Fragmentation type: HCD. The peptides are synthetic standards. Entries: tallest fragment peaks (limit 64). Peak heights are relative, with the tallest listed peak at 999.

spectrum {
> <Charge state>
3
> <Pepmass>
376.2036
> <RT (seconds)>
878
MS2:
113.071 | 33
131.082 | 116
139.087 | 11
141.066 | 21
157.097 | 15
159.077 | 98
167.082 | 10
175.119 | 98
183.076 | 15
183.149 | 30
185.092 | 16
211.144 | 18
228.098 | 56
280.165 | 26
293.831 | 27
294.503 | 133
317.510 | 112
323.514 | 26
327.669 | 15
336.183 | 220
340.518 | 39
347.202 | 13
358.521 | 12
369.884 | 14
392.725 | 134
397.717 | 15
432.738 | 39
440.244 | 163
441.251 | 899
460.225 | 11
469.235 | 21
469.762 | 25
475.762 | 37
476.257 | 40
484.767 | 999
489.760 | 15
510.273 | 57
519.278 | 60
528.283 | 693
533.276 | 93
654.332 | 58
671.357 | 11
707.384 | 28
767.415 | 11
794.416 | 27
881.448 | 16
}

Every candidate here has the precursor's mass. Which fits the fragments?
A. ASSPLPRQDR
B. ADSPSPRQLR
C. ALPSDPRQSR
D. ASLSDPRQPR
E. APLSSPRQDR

Selected: A, ASSPLPRQDR. Matched b and y ions stand at 8 for A, 2 for B, 2 for C, 4 for D and 4 for E.

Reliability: 99%
Interpreted peaks: {"y8++": 484.767, "y7++": 441.251, "y9++": 528.283, "y5++": 336.183, "y6++": 392.725, "y7+++": 294.503, "a2": 131.082, "y1": 175.119, "b2": 159.077, "y9-H2O++": 519.278, "y5-NH3": 654.332, "b3-H2O": 228.098, "y8-NH3++": 476.257, "y7-NH3++": 432.738, "y8-H2O++": 475.762, "int(PL-CO)": 183.149, "int(PLPRQD)": 707.384, "y8+++": 323.514, "b2-H2O": 141.066, "int(PL)": 211.144, "int(SP)": 185.092, "int(SP-CO)": 157.097, "y5-NH3++": 327.669, "y5": 671.357, "y6-NH3": 767.415, "int(SP-H2O)": 167.082}